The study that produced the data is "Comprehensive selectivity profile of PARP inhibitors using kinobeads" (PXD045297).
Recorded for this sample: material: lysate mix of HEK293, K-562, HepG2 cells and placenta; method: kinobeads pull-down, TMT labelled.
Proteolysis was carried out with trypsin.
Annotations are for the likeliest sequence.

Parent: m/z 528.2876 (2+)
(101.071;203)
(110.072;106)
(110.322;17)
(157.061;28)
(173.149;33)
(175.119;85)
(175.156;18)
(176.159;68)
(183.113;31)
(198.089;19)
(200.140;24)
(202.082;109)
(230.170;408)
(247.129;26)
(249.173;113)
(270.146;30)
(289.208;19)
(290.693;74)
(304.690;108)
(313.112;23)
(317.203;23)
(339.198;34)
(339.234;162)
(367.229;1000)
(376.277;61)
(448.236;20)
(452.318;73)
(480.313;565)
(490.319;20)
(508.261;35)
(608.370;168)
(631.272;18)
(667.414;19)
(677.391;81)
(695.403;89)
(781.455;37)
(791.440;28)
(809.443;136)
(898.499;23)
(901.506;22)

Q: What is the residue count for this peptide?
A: Its length is 7 residues.

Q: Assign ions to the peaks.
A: 101.071 = immonium Q, 110.072 = immonium H, 202.082 = internal-SN, 230.170 = tag ion, 247.129 = y2, 339.198 = b4-H2O^2, 339.234 = a1, 367.229 = b1, 452.318 = a2, 480.313 = b2, 608.370 = b3, 677.391 = b4-H2O, 695.403 = b4, 781.455 = a5, 791.440 = b5-H2O, 809.443 = b5

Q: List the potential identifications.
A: [+229.1629]-HIQSNLD (95%)